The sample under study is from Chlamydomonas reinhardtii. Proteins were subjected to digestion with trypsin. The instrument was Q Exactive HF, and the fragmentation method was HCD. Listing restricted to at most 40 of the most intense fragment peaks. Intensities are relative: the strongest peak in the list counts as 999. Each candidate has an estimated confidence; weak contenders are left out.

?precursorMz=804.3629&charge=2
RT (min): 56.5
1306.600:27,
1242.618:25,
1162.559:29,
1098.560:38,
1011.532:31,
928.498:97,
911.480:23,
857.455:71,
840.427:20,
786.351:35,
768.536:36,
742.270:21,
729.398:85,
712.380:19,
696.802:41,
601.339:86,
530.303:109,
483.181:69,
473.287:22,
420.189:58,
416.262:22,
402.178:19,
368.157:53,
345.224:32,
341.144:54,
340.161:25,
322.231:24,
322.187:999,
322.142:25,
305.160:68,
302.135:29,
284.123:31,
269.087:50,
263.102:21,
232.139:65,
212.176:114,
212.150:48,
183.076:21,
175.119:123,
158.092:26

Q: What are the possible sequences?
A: [+42.0106]-SATGSSM[+15.9949]AQQAGGALGR
Assignment confidence: high, 90%

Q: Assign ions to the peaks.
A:
158.092 y1-NH3
175.119 y1
183.076 b2-H2O
232.139 y2
284.123 b3-H2O
302.135 b3
341.144 b4-H2O
345.224 y3
416.262 y4
473.287 y5
530.303 y6
601.339 y7
712.380 y8-NH3
729.398 y8
840.427 y9-NH3
857.455 y9
911.480 y10-NH3
928.498 y10
1011.532 y11-CH4SO
1098.560 y12-CH4SO
1162.559 y12
1242.618 y14-CH4SO
1306.600 y14